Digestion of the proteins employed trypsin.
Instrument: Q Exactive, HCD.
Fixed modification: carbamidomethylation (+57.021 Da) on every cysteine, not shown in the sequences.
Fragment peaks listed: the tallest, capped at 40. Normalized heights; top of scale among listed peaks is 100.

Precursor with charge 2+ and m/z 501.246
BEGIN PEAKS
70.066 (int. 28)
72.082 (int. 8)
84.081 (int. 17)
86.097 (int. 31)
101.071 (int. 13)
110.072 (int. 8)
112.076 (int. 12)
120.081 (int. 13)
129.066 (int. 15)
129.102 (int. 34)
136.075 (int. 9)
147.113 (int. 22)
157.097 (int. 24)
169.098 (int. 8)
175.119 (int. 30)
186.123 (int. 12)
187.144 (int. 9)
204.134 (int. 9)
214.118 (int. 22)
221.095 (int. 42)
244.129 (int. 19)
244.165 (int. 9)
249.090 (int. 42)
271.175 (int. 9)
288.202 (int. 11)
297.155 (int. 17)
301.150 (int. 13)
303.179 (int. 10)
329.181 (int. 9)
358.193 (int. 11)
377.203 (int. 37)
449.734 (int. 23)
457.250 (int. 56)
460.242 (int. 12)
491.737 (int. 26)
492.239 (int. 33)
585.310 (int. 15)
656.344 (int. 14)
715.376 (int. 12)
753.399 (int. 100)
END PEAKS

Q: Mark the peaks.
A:
y1 +R 175.119
y4 +PQG 457.250
y5 +Q 585.310
y6 +A 656.344
y7 +P 753.399
y7 2+ 377.203
b2 +M(+15.99)T 249.090
a2 221.095
precursor-H2O 2+ 492.239
internal-PA 169.098
internal-PAQ 297.155
imm(P) 70.066
imm(Q) 101.071

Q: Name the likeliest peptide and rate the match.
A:
1. M(+15.99)TPAQPQGR (almost certain)

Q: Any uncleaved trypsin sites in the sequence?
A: It has none.

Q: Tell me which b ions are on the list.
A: b2.

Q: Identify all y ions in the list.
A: y1, y4, y5, y6 and y7.

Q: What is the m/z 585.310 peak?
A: The peak at m/z 585.310 is y5: the last 5 residues (QPQGR), charge 1+.